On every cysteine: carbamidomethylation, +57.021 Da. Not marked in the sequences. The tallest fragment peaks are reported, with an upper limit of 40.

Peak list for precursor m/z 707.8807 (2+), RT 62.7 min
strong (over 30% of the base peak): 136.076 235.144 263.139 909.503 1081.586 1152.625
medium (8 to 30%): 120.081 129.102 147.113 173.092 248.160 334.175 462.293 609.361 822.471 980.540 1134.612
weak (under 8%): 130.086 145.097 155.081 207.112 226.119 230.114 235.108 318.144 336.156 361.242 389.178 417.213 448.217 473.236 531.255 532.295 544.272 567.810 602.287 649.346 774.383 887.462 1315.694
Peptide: VYATASNVFTITK (0.99)
Molecular formula: C65H103N15O20
Theoretical neutral mass: 1413.7504 Da
Precursor error: -2.5 ppm
Intensity explained: 94%
Cleavages seen: 11 of 12
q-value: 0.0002
Protein match: Outer membrane protein (PBR_0332, D8DXY3)
Position in protein: 987-999
Protein's organism: Segatella baroniae
Precursor neutral mass: 1413.747 Da
Stretches of unproven order: N7-V8
Explained peaks: immonium F = 120.081 | y(1)-H2O = 129.102 | y(1)-NH3 = 130.086 | immonium Y = 136.076 | internal-AT-CO = 145.097 | y(1) = 147.113 | internal-AT-H2O = 155.081 | internal-AT = 173.092 | internal-YA-CO = 207.112 | internal-YA = 235.108 | a(2) = 235.144 | y(2) = 248.160 | b(2) = 263.139 | internal-YAT-H2O = 318.144 | b(3) = 334.175 | internal-YAT = 336.156 | y(3) = 361.242 | b(4)-H2O = 417.213 | internal-SNVF = 448.217 | y(4) = 462.293 | y(10)-H2O 2+ = 532.295 | y(11)-H2O 2+ = 567.810 | y(5) = 609.361 | y(12)-H2O 2+ = 649.346 | y(7) = 822.471 | y(8) = 909.503 | y(9) = 980.540 | y(10) = 1081.586 | y(11)-H2O = 1134.612 | y(11) = 1152.625 | y(12) = 1315.694

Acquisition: Species of origin: Segatella baroniae B14. Sample conditions: strain: B14; material: cells; medium: M2-B. The sample was digested using trypsin. The spectra come from Q Exactive HF, and fragmentation was by HCD.